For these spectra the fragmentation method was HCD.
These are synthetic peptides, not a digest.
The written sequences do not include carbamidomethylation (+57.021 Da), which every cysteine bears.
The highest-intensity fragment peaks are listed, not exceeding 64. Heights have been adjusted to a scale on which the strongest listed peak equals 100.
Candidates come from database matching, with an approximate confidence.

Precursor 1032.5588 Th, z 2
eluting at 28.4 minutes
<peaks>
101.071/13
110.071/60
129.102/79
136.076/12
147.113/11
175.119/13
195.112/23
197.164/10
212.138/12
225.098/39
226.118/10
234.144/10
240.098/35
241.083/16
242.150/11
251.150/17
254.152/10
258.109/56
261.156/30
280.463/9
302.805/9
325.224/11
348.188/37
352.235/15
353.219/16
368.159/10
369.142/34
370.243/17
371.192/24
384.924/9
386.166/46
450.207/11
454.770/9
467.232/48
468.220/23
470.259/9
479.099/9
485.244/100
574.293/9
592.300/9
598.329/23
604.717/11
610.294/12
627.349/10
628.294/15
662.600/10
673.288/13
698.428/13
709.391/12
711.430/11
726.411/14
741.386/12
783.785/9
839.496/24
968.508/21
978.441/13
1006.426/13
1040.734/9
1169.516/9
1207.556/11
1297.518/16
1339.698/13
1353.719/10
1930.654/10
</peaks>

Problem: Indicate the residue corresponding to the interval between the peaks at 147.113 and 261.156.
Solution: The two peaks differ by 114.043; this matches asparagine (N), residue mass 114.043.

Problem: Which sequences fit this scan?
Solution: KLQEQVIEQEQLIHSNK (high, 99%)

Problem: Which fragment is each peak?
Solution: 485.244 = y4; 129.102 = y1-H2O; 110.071 = immonium H; 467.232 = y4-H2O; 386.166 = int QEQ; 348.188 = y3; 261.156 = y2; 371.192 = int LQE; 839.496 = b7; 598.329 = y5; 468.220 = y4-NH3; 968.508 = y8; 370.243 = b3; 353.219 = b3-NH3; 352.235 = b3-H2O; 726.411 = b6; 101.071 = immonium Q; 709.391 = b6-NH3; 147.113 = y1; 627.349 = b5; 368.159 = int QEQ-H2O; 470.259 = int EQVI